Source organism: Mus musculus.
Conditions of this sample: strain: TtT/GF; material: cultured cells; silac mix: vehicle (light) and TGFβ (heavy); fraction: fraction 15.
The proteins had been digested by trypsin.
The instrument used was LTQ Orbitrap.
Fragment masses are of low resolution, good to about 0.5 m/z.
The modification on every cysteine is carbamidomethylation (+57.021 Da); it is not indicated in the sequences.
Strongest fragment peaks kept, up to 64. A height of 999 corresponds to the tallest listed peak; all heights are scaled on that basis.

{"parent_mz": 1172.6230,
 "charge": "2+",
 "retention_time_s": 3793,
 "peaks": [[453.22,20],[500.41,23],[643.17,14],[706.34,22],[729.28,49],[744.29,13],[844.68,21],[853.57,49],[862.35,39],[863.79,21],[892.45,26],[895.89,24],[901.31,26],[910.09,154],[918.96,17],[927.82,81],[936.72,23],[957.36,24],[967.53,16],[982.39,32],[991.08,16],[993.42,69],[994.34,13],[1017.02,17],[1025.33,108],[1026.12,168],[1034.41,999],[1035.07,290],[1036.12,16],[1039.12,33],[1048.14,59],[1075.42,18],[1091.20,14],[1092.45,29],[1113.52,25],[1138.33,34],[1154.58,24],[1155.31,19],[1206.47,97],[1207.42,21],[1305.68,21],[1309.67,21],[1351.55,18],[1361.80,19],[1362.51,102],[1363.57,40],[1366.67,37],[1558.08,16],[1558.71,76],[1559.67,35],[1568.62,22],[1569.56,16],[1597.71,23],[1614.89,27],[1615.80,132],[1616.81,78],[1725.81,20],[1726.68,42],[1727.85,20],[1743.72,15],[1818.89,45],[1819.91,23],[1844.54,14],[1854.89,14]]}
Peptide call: YIPVQQGPVGVNVTYGGDHIPK[Label:13C(6)] (confident, 99%)
Calculated monoisotopic mass: 2343.2319 Da; Matched intensity: 54%; Bond coverage: 8 of 21; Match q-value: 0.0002; Protein's organism: Mus musculus; Neutral mass: 2343.231 Da; Stretches of unproven order: Y1-I2, P3-G7, P8-V9, Y15-K22
What each peak is: {"892.45": "y8", "993.42": "y9", "1092.45": "y10", "1206.47": "y11", "1305.68": "y12", "1362.51": "y13", "1558.71": "y15", "1034.41": "y20²⁺", "982.39": "b9", "1725.81": "y17-H2O", "1726.68": "y17-NH3", "1025.33": "y20-H2O²⁺", "927.82": "y18-H2O²⁺ or y18-NH3²⁺", "1615.80": "y16 or b15", "994.34": "y9+i", "1207.42": "y11+i", "1363.57": "y13+i", "1559.67": "y15+i", "1727.85": "y17-NH3+i"}